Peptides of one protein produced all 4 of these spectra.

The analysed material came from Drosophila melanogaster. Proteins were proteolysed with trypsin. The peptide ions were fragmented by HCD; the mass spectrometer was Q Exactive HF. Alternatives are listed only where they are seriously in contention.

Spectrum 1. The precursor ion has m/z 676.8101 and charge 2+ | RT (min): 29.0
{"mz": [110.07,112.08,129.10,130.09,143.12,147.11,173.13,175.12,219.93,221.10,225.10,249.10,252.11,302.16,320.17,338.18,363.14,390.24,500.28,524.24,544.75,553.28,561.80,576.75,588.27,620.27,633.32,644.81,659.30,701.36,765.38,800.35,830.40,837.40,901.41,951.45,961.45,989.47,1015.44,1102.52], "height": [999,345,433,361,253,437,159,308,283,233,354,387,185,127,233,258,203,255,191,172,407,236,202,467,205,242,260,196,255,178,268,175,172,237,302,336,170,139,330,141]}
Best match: ISHNTFETM(+15.99)EK
Estimated confidence: confident
Matched peaks:
y1: 147.11
y4: 524.24
y6: 800.35
y7: 901.41
y8: 1015.44
y9 2+: 576.75
y10 2+: 620.27
b3: 338.18
b5: 553.28
y1-H2O: 129.10
y1-NH3: 130.09
y7-CH4SO: 837.40
y8-CH4SO: 951.45
y9-CH4SO 2+: 544.75
y10-CH4SO 2+: 588.27
b3-H2O: 320.17
a2: 173.13
prec-CH4SO 2+: 644.81
immonium H: 110.07

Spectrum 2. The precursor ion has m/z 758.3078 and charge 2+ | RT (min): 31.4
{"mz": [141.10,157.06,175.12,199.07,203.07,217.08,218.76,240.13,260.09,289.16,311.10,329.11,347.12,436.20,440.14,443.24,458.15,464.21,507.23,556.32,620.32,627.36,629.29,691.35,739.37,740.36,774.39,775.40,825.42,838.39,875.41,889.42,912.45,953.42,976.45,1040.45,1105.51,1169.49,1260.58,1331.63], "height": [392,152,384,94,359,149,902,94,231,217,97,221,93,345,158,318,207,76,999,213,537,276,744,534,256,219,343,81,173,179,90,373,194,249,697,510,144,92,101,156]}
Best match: SDGSESDM(+15.99)ALAM(+15.99)NR
Estimated confidence: confident
Matched peaks:
y1: 175.12
y2: 289.16
y3: 436.20
y4: 507.23
y5: 620.32
y6: 691.35
y7: 838.39
y8: 953.42
y9: 1040.45
y10: 1169.49
b2: 203.07
b3: 260.09
b4: 347.12
y4-CH4SO: 443.24
y5-CH4SO: 556.32
y6-CH4SO: 627.36
y7-CH4SO: 774.39
y8-CH4SO: 889.42
y9-CH4SO: 976.45
b4-H2O: 329.11
b5-H2O: 458.15
int. SE-H2O: 199.07
int. SE: 217.08

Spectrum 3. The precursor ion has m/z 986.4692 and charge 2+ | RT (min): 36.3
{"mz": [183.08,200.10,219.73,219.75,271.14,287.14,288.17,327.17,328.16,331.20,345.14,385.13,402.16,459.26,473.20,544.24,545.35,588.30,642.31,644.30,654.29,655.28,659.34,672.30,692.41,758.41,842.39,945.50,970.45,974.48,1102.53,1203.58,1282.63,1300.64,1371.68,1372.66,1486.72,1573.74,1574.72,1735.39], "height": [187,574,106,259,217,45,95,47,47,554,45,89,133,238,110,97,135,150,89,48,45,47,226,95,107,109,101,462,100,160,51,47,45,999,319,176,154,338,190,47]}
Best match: AQAQSDAPTQSEVAEGAPSK
Estimated confidence: confident
Matched peaks:
y3: 331.20
y5: 459.26
y6: 588.30
y7: 659.34
y8: 758.41
y10: 974.48
y12: 1203.58
y13: 1300.64
y14: 1371.68
y16: 1573.74
b2: 200.10
b3: 271.14
b7: 672.30
y7-NH3: 642.31
y13-H2O: 1282.63
y17-H2O 2+: 842.39
b2-NH3: 183.08
a7: 644.30
int. AQS: 287.14
int. PTQ: 327.17
int. QAQ: 328.16
int. QSE: 345.14
int. AQSD: 402.16

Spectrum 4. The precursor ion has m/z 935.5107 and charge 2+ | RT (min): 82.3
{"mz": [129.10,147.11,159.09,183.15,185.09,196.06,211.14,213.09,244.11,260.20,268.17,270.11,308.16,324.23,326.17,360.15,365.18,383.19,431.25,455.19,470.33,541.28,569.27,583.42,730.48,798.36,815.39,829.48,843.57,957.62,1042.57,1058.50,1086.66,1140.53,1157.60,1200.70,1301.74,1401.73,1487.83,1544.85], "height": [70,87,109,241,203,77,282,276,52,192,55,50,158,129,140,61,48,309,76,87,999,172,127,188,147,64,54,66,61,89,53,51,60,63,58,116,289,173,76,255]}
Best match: DPIGWTNENLFLPLIK
Estimated confidence: confident
Matched peaks:
y1: 147.11
y2: 260.20
y4: 470.33
y5: 583.42
y6: 730.48
y7: 843.57
y8: 957.62
y9: 1086.66
y10: 1200.70
y11: 1301.74
y12: 1487.83
y13: 1544.85
y14 2+: 829.48
b2: 213.09
b3: 326.17
b4: 383.19
b5: 569.27
b10: 1140.53
y1-H2O: 129.10
b3-H2O: 308.16
b4-H2O: 365.18
a2: 185.09
a5: 541.28
int. PI-CO: 183.15
int. PI: 211.14
int. GW: 244.11
int. PIG: 268.17
int. LPL: 324.23
immonium W: 159.09

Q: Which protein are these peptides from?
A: Ryanodine receptor (RyR, Q24498).